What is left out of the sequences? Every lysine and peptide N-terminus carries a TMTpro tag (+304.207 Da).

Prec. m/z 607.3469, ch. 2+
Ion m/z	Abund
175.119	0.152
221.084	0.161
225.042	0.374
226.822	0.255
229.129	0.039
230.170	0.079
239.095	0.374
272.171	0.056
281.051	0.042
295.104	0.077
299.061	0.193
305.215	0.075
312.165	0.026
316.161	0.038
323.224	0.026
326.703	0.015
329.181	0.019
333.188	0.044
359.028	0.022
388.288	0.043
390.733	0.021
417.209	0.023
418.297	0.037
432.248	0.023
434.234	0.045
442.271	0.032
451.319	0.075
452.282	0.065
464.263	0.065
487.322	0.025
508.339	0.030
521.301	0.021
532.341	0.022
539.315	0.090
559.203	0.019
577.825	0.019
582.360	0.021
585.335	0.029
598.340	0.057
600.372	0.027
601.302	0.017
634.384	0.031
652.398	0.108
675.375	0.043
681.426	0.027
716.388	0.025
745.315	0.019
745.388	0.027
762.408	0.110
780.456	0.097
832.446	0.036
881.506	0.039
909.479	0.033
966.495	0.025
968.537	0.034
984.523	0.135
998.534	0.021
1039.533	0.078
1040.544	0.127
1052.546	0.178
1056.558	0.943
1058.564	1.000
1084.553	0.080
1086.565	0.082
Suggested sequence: FSLQTSAR
How sure: firm, 99%
Other candidates: -
Chemical formula: C47[13C]7H89N13[15N]2O16; Calculated monoisotopic mass: 1212.6787 Da; Intensity explained: 18%; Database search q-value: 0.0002
Annotation:
| m/z | ion |
|---|---|
| 175.12 | y1 |
| 229.13 | y2-NH3 |
| 305.22 | intact tag |
| 316.16 | y3-NH3 |
| 333.19 | y3 |
| 417.21 | y4-NH3 |
| 434.23 | y4 |
| 452.28 | b1 |
| 521.30 | b2-H2O |
| 539.32 | b2 |
| 598.34 | p-H2O(2+) |
| 634.38 | b3-H2O |
| 652.40 | b3 |
| 675.38 | y6 |
| 745.39 | y7-NH3 |
| 762.41 | y7 |
| 780.46 | b4 |
| 881.51 | b5 |
| 968.54 | b6 |

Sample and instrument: The protease here was trypsin. The peptides were measured on Orbitrap Fusion Lumos.